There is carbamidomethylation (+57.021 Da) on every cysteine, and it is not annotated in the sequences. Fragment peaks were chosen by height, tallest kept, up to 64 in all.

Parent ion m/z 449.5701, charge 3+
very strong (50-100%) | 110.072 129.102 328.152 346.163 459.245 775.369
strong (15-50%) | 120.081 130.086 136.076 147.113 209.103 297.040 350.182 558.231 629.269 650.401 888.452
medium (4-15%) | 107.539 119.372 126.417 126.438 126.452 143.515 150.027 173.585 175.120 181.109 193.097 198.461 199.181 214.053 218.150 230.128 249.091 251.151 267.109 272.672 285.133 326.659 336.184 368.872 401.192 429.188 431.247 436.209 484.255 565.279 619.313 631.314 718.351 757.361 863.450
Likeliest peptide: HAHLIGSFHEAK
Reliability: 99%
Mods: none
Mass error: -0.5 ppm
Intensity explained: 68%
Cleavages seen: 9 of 11
From protein: Peptidase S59 domain-containing protein (SMACR_03414, A0A8S8ZGR2)
Taxon: Sordaria macrospora
Measured neutral mass: 1345.688 Da
Identified fragments:
* 110.072 = imm H
* 120.081 = imm F
* 129.102 = y1-H2O
* 130.086 = y1-NH3
* 147.113 = y1
* 173.585 = b3^2+
* 181.109 = a2
* 209.103 = b2
* 218.150 = y2
* 230.128 = b4^2+
* 251.151 = int(HL)
* 267.109 = int(HE)
* 285.133 = int(FH)
* 328.152 = b3-H2O
* 346.163 = b3
* 429.188 = int(GSFH)
* 431.247 = a4
* 459.245 = b4
* 484.255 = y4
* 565.279 = b10^2+
* 631.314 = y5
* 718.351 = y6
* 757.361 = y7-H2O
* 775.369 = y7
* 863.450 = b8
* 888.452 = y8

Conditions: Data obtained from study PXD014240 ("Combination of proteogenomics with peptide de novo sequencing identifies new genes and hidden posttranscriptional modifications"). Sample organism: Sordaria macrospora. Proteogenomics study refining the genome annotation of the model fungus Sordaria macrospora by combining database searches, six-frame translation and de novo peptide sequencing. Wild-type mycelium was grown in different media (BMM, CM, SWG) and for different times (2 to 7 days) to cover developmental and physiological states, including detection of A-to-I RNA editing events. Experimental condition: strain: R19027 (wild type); genotype: wild type; genome: PRJNA391581; material: mycelium; time: 7 days; medium: BMM liquid medium; method: trypsin digestion, pH 8. The digesting enzyme was trypsin.